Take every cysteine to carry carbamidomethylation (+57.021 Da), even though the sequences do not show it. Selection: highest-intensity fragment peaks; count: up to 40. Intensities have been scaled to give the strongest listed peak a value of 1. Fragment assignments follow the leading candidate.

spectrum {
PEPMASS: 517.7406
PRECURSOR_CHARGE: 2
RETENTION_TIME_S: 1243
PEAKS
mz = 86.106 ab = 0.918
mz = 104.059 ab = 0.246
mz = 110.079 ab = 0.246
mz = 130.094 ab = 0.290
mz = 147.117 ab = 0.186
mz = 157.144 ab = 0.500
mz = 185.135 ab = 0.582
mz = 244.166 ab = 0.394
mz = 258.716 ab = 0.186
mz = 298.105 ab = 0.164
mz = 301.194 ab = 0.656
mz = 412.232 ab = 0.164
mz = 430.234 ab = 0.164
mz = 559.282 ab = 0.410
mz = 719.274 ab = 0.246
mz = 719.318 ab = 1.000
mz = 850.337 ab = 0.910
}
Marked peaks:
- y2 +PK, 244.17
- y4 +EG, 430.23
- y5 +E, 559.28
- y7 +MC, 850.34
Possible identities: {"ALMCEEGPK": "near certain, 99%"}
Calculated mass: 1033.4573 Da | Precursor mass error: +9.1 ppm | Explained intensity: 26% | Measured neutral mass: 1033.467 Da | Order taken from the database: A1-L2, M3-C4, E6-G7, P8-K9

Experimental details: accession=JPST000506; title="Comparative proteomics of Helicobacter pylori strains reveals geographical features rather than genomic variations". The sample: organism: Helicobacter pylori. The proteins had been digested by trypsin.